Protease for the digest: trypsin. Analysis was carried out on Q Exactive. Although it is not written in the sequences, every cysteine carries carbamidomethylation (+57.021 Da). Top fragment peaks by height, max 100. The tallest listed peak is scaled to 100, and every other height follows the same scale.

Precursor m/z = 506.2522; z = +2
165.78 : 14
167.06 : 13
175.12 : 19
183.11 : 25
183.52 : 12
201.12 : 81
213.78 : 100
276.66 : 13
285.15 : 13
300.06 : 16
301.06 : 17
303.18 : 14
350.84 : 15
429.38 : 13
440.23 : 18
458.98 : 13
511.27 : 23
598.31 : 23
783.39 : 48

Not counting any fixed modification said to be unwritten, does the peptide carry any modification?
None.

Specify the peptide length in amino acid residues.
Number of residues: 10.

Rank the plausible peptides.
- EVGQSAHAGR 99%

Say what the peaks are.
175.12 = y1 +R; 303.18 = y3 +AG; 440.23 = y4 +H; 511.27 = y5 +A; 598.31 = y6 +S; 783.39 = y8 +GQ; 201.12 = a2

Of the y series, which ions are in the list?
y1, y3, y4, y5, y6 and y8.

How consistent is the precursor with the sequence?
Taking 506.2520 as the calculated m/z, the error equals +0.5 ppm.